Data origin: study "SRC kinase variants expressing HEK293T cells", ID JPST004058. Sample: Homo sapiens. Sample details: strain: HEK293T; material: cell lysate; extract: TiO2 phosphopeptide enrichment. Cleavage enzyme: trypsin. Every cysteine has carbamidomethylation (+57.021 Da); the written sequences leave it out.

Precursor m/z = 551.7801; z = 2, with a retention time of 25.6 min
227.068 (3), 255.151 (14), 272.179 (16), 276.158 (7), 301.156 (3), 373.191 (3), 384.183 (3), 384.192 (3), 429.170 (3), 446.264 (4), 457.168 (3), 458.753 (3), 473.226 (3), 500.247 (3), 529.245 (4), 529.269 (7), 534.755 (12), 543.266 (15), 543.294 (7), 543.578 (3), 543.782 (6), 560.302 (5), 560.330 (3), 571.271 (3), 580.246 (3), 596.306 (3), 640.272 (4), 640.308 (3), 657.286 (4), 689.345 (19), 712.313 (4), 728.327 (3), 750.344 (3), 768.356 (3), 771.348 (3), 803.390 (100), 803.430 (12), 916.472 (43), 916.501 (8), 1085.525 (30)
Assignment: WLNENAVEK, confident
Theoretical neutral mass: 1101.5455 Da; Matched intensity: 58%; Backbone bonds with an ion: 7 of 8; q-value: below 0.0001; Protein: Adenosylhomocysteinase (AHCY, P23526); Organism: Homo sapiens
Marked peaks: y2 (276.158), y4 (446.264), y5 (560.302), y6 (689.345), y7 (803.390), y8 (916.472), b4 (543.266), b6 (728.327), b5-NH3 (640.272), a2 (272.179), internal-NENA (429.170)